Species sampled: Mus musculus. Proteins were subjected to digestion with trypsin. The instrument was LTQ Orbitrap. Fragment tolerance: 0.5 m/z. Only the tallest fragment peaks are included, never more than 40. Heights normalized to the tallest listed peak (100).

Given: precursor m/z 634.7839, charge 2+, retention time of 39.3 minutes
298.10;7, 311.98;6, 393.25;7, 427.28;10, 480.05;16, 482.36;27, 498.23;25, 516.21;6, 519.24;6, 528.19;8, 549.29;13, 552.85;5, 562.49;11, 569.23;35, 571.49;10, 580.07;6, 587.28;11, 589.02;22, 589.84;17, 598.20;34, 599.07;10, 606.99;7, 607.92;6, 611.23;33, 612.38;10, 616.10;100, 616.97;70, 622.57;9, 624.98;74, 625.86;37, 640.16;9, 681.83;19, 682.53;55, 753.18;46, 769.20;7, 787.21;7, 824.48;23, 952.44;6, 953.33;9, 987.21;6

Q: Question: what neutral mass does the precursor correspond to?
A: With 1.00728 as the proton mass, (m/z − 1.00728) × 2 = 1267.553 Da.

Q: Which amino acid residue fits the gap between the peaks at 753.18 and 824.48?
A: The two peaks differ by 71.30; this matches alanine (A), residue mass 71.04.

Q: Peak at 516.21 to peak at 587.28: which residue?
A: The spacing comes out at 71.07. That corresponds to alanine (A), residue mass 71.04.

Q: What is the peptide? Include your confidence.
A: EGEEAAAEAEEK[Label:13C(6)] - confident, 99%

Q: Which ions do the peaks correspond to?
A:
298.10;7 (b3-H2O), 311.98;6 (?), 393.25;7 (y3-H2O), 427.28;10 (b4-H2O), 480.05;16 (?), 482.36;27 (y4), 498.23;25 (b5-H2O), 516.21;6 (b5), 519.24;6 (?), 528.19;8 (?), 549.29;13 (?), 552.85;5 (?), 562.49;11 (?), 569.23;35 (b6-H2O), 571.49;10 (?), 580.07;6 (?), 587.28;11 (b6), 589.02;22 (?), 589.84;17 (?), 598.20;34 (?), 599.07;10 (?), 606.99;7 (?), 607.92;6 (?), 611.23;33 (y5), 612.38;10 (y5 iso1), 616.10;100 (?), 616.97;70 (?), 622.57;9 (?), 624.98;74 (?), 625.86;37 (?), 640.16;9 (b7-H2O), 681.83;19 (?), 682.53;55 (y6), 753.18;46 (y7), 769.20;7 (b8-H2O), 787.21;7 (b8), 824.48;23 (y8), 952.44;6 (?), 953.33;9 (y9), 987.21;6 (b10)